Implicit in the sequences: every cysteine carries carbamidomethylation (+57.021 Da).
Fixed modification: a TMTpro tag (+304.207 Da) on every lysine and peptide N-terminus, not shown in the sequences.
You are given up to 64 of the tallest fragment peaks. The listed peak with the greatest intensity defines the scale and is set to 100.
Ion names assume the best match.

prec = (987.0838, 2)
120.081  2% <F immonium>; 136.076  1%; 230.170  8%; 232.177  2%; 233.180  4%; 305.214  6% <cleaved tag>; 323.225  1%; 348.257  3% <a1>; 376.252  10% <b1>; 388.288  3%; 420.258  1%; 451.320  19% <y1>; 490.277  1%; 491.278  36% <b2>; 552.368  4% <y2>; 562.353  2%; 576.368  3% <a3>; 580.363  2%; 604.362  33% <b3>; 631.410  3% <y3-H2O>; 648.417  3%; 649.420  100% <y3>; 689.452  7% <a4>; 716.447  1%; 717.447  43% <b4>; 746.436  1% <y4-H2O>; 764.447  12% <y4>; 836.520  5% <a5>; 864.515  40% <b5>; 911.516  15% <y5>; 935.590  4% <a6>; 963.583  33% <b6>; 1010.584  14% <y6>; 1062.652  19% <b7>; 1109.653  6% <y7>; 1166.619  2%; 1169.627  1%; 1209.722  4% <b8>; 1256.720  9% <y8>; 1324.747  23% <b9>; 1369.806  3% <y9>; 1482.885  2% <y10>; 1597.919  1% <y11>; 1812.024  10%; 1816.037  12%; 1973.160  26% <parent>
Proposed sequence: ADLIFVVFDPTK (0.99)
Theoretical neutral mass: 1972.1530 Da | Mass error: +0.0 ppm | Share of listed intensity explained: 90% | From protein: Sarcalumenin (SRL, A0A9F2R2A7) | Taxon: Python bivittatus | Measured neutral mass: 1972.153 Da

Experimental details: Source organism: Python bivittatus. The study asks how post-prandial cardiac hypertrophy in Burmese pythons regresses during fasting after a meal. Python ventricular tissue from several feeding timepoints (2 pythons per timepoint, 2 preparations per ventricle) was profiled by TMT-based proteomics alongside transcriptomics, and FoxO1 function was tested in cultured cardiomyocytes treated with post-fed python plasma. Conditions of this sample: material: heart ventricle tissue; mixed: pooled feeding timepoints (TMT multiplex). The proteins were cleaved with trypsin. Analysis was carried out on Q Exactive HF-X. The peak lists were processed by MaxQuant, which moves fragments of known charge to their 1+ m/z.